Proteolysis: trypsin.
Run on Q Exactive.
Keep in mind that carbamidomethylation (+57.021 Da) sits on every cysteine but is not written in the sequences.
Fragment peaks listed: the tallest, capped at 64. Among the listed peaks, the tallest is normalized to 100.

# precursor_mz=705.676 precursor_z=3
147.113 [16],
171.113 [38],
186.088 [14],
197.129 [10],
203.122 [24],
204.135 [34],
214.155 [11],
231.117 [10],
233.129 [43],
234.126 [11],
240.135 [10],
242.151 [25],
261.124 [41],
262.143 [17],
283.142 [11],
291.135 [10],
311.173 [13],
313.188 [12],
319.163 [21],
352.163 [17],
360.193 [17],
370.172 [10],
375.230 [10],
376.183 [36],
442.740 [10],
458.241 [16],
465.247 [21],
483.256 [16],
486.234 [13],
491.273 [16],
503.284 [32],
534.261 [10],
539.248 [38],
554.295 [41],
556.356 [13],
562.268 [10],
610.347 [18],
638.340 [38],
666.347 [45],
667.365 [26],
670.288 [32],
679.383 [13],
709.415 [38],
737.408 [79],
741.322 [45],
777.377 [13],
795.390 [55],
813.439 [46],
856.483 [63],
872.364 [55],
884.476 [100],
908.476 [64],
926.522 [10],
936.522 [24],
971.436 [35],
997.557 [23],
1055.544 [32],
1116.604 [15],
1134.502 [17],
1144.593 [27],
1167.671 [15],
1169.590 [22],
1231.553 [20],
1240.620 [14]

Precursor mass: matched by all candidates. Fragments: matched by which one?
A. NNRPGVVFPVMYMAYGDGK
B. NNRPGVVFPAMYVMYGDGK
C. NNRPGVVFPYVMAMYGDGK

C (NNRPGVVFPYVMAMYGDGK). Matching the b and y ions to the spectrum gives 13 for A, 13 for B and 17 for C.

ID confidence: 99%
Explained peaks:
y1 147.11
y2 204.14
y5-H2O²⁺ 261.12
y3 319.16
int. PYV 360.19
y4 376.18
b8²⁺ 442.74
b9²⁺ 491.27
y5 539.25
int. PYVMA 562.27
a6 610.35
b6 638.34
y6 670.29
a7 709.42
b7 737.41
y7 741.32
a8 856.48
y8 872.36
b8 884.48
y9 971.44
a10 1116.60
y10 1134.50
b10 1144.59
y11 1231.55